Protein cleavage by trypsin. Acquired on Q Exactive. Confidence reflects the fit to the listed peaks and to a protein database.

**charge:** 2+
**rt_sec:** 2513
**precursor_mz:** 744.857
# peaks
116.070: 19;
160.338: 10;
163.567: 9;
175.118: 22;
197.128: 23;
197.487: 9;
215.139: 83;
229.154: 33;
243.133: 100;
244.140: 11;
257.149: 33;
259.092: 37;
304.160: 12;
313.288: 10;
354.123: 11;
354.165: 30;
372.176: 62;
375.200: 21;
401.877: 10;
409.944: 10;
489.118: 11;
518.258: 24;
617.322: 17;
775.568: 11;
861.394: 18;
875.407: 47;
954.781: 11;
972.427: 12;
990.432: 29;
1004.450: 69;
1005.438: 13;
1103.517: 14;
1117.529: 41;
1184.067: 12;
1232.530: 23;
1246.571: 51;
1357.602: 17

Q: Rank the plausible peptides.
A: IEELEEEVE(me)AER
Confidence in the match: 90%

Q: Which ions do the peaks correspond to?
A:
  175.118 y1
  304.160 y2
  375.200 y3
  518.258 y4
  617.322 y5
  875.407 y7
  1004.450 y8
  1117.529 y9
  1246.571 y10
  243.133 b2
  372.176 b3
  1357.602 y11-H2O
  354.165 b3-H2O
  215.139 a2
  259.092 internal EE

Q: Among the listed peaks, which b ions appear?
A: b2 and b3.